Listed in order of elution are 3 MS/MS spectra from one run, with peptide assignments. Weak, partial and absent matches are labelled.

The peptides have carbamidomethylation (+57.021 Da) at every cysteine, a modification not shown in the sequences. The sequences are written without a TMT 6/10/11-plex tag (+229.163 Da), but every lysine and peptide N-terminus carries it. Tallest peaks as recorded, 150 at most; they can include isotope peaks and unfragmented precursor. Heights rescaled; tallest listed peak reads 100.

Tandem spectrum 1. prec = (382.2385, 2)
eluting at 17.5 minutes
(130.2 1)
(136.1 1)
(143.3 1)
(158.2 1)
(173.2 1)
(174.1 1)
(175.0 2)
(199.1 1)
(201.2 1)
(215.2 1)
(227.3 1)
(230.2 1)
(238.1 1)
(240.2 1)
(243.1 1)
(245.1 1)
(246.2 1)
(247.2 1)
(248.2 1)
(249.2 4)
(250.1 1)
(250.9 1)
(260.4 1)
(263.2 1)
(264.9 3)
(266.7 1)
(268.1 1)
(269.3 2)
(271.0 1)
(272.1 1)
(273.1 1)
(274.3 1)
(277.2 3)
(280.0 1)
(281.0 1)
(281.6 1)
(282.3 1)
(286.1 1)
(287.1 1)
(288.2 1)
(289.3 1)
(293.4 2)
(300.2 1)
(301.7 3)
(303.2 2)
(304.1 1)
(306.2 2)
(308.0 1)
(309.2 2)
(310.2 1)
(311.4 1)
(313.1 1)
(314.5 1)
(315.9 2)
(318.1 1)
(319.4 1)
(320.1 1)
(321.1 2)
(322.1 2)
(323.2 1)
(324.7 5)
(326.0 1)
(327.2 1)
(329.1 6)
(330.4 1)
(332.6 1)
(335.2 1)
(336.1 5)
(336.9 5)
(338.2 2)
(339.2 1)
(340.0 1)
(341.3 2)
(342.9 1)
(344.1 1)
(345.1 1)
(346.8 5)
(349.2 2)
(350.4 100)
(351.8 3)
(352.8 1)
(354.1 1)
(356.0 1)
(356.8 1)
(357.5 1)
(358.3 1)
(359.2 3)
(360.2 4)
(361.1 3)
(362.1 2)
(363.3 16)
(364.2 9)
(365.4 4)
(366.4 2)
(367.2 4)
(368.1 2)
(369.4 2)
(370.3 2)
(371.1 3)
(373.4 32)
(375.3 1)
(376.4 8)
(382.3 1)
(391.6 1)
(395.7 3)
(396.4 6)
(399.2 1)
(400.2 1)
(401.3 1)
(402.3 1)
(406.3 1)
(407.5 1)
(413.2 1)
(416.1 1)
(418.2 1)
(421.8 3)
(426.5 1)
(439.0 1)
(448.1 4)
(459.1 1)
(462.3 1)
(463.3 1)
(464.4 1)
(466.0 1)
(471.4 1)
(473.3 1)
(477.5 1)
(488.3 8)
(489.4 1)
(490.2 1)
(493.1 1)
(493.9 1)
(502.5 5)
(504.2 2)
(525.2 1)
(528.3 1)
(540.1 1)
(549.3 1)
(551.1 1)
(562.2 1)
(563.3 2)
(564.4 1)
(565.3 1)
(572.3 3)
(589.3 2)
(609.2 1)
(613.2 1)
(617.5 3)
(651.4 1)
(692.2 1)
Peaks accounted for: nothing assigned
Best match: none found

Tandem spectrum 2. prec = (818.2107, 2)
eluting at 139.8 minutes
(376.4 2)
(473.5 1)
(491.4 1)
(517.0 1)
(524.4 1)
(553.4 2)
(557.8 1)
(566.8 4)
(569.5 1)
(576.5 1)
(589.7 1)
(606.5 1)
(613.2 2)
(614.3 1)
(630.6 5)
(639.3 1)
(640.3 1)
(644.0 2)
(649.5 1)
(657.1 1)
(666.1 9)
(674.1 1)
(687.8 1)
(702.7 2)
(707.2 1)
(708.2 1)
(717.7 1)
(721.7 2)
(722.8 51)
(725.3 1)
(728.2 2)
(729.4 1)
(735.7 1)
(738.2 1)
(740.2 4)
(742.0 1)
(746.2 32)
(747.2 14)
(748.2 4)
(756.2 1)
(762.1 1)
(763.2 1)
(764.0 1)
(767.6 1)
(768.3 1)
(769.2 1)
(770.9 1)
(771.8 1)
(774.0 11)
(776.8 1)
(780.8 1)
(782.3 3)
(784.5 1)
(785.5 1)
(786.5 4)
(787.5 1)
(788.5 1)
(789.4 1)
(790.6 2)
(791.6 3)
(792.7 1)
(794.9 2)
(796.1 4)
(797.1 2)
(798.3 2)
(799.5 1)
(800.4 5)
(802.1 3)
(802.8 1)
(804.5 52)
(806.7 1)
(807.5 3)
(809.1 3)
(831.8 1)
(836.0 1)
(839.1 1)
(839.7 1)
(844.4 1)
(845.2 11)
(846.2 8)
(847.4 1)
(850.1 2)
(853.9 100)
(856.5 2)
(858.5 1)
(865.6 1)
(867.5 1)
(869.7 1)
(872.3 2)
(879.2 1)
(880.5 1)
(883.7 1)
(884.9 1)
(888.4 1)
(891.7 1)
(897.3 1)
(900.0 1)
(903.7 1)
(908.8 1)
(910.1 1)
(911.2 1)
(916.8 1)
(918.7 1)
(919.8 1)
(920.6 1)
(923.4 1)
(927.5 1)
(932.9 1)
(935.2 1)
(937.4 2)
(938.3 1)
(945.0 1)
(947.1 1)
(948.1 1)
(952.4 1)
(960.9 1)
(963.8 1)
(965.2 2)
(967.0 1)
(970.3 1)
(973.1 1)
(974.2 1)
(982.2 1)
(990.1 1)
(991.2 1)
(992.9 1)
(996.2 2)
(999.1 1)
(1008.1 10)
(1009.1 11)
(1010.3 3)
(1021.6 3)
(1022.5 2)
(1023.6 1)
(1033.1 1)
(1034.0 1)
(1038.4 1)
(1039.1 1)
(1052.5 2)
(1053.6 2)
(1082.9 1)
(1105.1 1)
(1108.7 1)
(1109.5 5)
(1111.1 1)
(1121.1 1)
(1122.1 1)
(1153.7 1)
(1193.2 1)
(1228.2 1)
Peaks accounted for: nothing assigned
Best match: unidentified

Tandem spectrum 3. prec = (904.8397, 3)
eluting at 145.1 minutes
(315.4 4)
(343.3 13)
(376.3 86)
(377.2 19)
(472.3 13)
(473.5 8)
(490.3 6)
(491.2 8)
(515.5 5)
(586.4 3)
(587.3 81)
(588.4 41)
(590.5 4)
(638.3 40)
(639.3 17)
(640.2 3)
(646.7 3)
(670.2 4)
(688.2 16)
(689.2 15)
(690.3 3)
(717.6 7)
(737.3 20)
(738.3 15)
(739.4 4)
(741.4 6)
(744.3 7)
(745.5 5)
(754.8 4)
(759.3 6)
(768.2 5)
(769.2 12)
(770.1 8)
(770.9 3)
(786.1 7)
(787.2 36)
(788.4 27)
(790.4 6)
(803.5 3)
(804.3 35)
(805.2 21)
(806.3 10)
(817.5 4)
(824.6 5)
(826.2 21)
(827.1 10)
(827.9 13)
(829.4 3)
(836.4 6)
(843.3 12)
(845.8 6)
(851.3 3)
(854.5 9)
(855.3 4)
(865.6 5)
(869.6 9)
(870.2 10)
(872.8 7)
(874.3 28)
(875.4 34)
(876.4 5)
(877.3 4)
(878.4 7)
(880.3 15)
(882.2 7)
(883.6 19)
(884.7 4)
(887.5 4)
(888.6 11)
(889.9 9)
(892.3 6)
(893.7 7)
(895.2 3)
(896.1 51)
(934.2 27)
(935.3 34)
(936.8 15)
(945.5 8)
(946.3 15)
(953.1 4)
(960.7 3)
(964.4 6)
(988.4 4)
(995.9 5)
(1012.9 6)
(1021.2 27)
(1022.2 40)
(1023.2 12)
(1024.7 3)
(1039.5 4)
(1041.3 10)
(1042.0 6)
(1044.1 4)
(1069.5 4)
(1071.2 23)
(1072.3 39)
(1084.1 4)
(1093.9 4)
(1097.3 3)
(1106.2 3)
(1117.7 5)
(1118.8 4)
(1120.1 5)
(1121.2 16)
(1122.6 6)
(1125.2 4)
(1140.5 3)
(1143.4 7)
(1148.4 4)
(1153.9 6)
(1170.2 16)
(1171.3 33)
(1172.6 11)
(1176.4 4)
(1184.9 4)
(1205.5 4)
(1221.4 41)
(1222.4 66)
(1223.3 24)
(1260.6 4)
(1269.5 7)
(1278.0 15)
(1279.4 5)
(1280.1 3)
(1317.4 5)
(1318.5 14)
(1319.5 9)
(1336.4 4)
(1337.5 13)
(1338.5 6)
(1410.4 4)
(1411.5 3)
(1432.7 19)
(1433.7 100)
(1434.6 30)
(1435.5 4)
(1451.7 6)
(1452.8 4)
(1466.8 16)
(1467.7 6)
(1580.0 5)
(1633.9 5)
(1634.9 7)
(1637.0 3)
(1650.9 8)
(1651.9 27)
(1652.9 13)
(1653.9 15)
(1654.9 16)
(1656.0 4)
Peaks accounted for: nothing assigned
Best match: no confident match

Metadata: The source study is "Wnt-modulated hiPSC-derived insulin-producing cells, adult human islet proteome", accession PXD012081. Source organism: Homo sapiens. The study tests whether modulating Wnt signalling (WNT3A, WNT4, WNT5A, WNT5B, WNT5A plus WNT5B, or the tankyrase inhibitor G007-LK) helps hiPSC-derived stage 7 insulin-producing cells mature toward adult human islets. Cells from three hiPSC lines at stages S6, S7 day 7, S7 day 14 and Wnt-modulated S7 cells, together with pooled adult human islets, were compared by TMT 11-plex global proteomics. Each LC-MS run is one basic-pH fraction of a multiplexed pool, so each run holds all conditions. Experimental condition: run type: fraction series; material: hiPSC-derived pancreatic endocrine cells and adult pancreatic islets (mixed in TMT pool); extract: basic pH reversed-phase peptide fraction. For digestion, trypsin was used. Precursors were fragmented using CID; instrument: Orbitrap Fusion. Fragment tolerance: 0.5 m/z.